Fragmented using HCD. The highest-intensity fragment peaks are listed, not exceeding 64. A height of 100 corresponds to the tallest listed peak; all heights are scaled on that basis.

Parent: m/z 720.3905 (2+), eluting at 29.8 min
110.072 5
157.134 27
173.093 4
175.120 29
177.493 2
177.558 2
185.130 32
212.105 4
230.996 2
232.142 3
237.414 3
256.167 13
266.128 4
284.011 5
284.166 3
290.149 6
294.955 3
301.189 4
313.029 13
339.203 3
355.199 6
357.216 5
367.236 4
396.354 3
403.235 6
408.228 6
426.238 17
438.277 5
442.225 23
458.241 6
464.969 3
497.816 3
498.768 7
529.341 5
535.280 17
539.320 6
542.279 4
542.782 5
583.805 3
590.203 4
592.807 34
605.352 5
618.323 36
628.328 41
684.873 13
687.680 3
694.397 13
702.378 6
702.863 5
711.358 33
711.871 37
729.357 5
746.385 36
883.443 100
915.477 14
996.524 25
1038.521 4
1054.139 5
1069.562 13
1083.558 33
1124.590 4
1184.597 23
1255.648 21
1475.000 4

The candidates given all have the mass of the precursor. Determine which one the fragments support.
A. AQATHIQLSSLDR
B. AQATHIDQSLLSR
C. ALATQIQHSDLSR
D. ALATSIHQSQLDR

D; ALATSIHQSQLDR.

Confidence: 99%
Interpreted peaks:
110.072 Imm-H
157.134 a2
173.093 internal-AT
175.120 y1
185.130 b2
256.167 b3
266.128 internal-HQ
290.149 y2
339.203 b4-H2O
357.216 b4
403.235 y3
426.238 b5-H2O
442.225 y7²⁺
498.768 y8²⁺
539.320 b6-H2O
542.279 y9²⁺
542.782 y9²⁺ 13C
583.805 y10-H2O²⁺
592.807 y10²⁺
618.323 y5
628.328 y11²⁺
684.873 y12²⁺
694.397 b7
711.871 precursor-NH3²⁺
729.357 y6-NH3
746.385 y6
883.443 y7
996.524 y8
1083.558 y9
1184.597 y10
1255.648 y11